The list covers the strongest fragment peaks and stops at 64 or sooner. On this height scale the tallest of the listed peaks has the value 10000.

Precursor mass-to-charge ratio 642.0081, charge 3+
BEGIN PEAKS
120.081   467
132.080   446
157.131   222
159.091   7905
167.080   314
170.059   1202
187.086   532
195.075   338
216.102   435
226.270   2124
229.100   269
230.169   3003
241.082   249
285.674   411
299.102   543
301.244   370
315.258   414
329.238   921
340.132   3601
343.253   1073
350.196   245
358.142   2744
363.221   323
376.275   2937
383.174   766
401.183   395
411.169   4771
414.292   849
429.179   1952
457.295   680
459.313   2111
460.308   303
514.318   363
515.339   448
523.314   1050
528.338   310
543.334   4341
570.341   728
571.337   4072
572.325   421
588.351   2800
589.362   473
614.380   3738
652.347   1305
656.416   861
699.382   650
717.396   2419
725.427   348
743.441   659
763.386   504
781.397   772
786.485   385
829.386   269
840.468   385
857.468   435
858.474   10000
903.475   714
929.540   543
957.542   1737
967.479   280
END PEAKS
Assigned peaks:
- 376.275: y1 +K[TMT6plex]
- 523.314: y2 +M[Oxidation]
- 652.347: y3 +E
- 781.397: y4 +E
- 967.479: y5 +W
- 343.253: b1 +[TMT6plex]-L
- 414.292: b2 +A
- 543.334: b3 +E
- 656.416: b4 +I
- 743.441: b5 +S
- 858.474: b6 +D
- 957.542: b7 +V
- 459.313: y2-CH4SO
- 588.351: y3-CH4SO
- 717.396: y4-CH4SO
- 763.386: y4-H2O
- 903.475: y5-CH4SO
- 725.427: b5-H2O
- 840.468: b6-H2O
- 315.258: a1
- 515.339: a3
- 401.183: internal-DVW
- 159.091: immonium W
- 230.169: whole tag
Possible sequences:
  [TMT6plex]-LAEISDVWEEM[Oxidation]K[TMT6plex] | 99%
Molecular formula: C80[13C]8H140N16[15N]2O27S
Theoretical neutral mass: 1923.0065 Da
Matched intensity: 56%
Bond coverage: 11 of 11
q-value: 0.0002
Observed mass: 1923.002 Da
Order not fixed by the main ion series: none

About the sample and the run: Sample: Homo sapiens. The proteins were cleaved with trypsin. Acquired on Orbitrap Fusion with HCD.